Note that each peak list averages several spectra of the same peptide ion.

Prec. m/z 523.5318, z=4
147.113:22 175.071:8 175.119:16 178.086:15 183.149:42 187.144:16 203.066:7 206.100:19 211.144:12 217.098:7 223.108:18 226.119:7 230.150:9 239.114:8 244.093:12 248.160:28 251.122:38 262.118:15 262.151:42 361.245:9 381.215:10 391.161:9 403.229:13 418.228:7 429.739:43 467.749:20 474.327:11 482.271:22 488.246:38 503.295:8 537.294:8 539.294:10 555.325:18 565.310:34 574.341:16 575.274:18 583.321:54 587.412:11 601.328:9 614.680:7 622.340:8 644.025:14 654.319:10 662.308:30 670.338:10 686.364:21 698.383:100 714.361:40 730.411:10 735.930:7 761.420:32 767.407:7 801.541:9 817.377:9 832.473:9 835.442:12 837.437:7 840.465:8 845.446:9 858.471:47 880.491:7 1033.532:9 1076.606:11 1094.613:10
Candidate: MFN(deam)EVHSIHGHTLLLITK
Confidence: fairly confident
Not ruled out: none
Modifications: deamidation on N3
Share of listed intensity explained: 12%
Bond coverage: 6 of 17
Protein's organism: Escherichia coli
Fragment annotation: y1 = 147.113; y2 = 248.160; y3 = 361.245; y4 = 474.327; y5 = 587.412; y7 = 801.541; y2-H2O = 230.150; a2 = 251.122

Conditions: The sample was prepared from Escherichia coli. The peptide ions were fragmented by HCD.